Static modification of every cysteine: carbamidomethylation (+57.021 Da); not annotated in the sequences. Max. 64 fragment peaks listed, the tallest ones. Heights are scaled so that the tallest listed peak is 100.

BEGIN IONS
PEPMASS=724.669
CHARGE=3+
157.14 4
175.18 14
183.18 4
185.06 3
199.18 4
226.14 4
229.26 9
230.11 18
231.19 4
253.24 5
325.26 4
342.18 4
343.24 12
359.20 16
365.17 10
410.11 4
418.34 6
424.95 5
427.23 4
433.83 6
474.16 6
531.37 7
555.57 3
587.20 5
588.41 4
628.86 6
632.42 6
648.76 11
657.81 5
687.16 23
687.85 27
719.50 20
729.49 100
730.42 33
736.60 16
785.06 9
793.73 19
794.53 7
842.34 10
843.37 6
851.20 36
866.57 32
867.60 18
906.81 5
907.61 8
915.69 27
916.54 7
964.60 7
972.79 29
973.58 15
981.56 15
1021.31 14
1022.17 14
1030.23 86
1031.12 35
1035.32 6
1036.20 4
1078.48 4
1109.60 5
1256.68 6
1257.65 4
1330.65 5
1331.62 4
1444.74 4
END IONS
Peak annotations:
ion	m/z
y1 +R	175.18
y3 +NE	418.34
y4 +L	531.37
y5 +T	632.42
y6 +P	729.49
y7 +H	866.57
y7^2	433.83
y8 +D	981.56
y9 +K	1109.60
y9^2	555.57
y10 +F	1256.68
y10^2	628.86
y12^2 +SQ	736.60
y13^2 +N	793.73
y14^2 +D	851.20
y15^2 +E	915.69
y16^2 +N	972.79
y16^3	648.76
y17^2 +N(deam)	1030.23
y17^3	687.16
b2 +IN(deam)	229.26
b3 +N	343.24
y1-H2O	157.14
y17-H2O^2	1021.31
b3-H2O	325.26
y6 iso1	730.42
y7 iso1	867.60
y10 iso1	1257.65
Proposed sequence: IN(deam)NEDNSQFKDHPTLNER
Probability correct: 85%
Other candidates: INN(deam)EDNSQFKDHPTLNER, probability 5%; INNEDN(deam)SQFKDHPTLNER, probability 5%
Same sequence; the site is what is uncertain.
Modified residues: deamidation on N2
Formula: C90H138N28O35
Calculated mass: 2170.9879 Da
Backbone bonds with an ion: 15 of 17
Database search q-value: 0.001
Protein's organism: Homo sapiens

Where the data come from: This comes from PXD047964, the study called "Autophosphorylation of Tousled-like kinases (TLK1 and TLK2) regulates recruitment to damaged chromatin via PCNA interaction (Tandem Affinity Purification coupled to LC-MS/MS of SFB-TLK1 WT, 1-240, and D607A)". Sample: Homo sapiens. Sample conditions: strain: HEK293T; material: cells; treatment: tandem affinity purification with SFB-TLK1 bait; extract: streptavidin and S-protein affinity purified complexes. The digesting enzyme was trypsin. Acquisition was done on Orbitrap Fusion Lumos. The fragment scans are low resolution (about ±0.5 m/z).